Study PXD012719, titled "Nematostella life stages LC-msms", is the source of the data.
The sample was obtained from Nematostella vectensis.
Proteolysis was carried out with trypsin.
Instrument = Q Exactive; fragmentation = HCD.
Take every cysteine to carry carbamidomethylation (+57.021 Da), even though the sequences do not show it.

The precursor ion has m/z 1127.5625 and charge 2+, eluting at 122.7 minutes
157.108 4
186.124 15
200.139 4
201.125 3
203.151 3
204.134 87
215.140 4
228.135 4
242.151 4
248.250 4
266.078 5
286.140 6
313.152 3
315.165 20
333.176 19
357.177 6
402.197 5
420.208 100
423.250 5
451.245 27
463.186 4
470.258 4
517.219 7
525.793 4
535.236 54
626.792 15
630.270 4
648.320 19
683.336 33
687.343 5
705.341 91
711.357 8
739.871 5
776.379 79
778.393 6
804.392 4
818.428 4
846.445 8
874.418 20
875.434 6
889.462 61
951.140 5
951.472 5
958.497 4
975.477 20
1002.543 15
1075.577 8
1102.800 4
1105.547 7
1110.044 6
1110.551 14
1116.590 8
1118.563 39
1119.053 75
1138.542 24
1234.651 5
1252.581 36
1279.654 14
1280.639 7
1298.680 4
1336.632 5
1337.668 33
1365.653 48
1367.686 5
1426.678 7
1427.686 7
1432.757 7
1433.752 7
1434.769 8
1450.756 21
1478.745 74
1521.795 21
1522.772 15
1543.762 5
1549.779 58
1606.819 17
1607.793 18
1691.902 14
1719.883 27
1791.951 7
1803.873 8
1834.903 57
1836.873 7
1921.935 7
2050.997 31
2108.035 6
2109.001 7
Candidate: RFFPYYTYNILAGLDSEGK
How sure: 99%
PTMs: none; Formula: C107H152N24O30; Matched intensity: 85%; Residues whose order the peaks leave open: R1-F3, P4-Y5
Ions assigned: {"186.12": "y2-H2O", "200.14": "int NI-CO", "204.13": "y2", "228.14": "int NI", "242.15": "int LAG", "286.14": "int GLD", "315.17": "y3-H2O", "333.18": "y3", "357.18": "int AGLD", "402.20": "y4-H2O", "420.21": "y4", "423.25": "a3", "451.25": "b3", "517.22": "y5-H2O", "535.24": "y5", "626.79": "b9(2+)", "648.32": "y6", "683.34": "b10(2+)", "705.34": "y7", "711.36": "b5", "739.87": "b11(2+)", "776.38": "y8", "874.42": "b6", "889.46": "y9", "975.48": "b7", "1002.54": "y10", "1116.59": "y11", "1118.56": "parent-H2O(2+)", "1119.05": "parent-NH3(2+)", "1138.54": "b8", "1252.58": "b9", "1279.65": "y12", "1337.67": "a10", "1365.65": "b10", "1450.76": "a11", "1478.75": "b11", "1521.80": "a12", "1543.76": "y14", "1549.78": "b12", "1606.82": "b13", "1691.90": "a14", "1719.88": "b14", "1803.87": "y16", "1834.90": "b15", "1921.94": "b16", "2051.00": "b17", "2108.04": "b18"}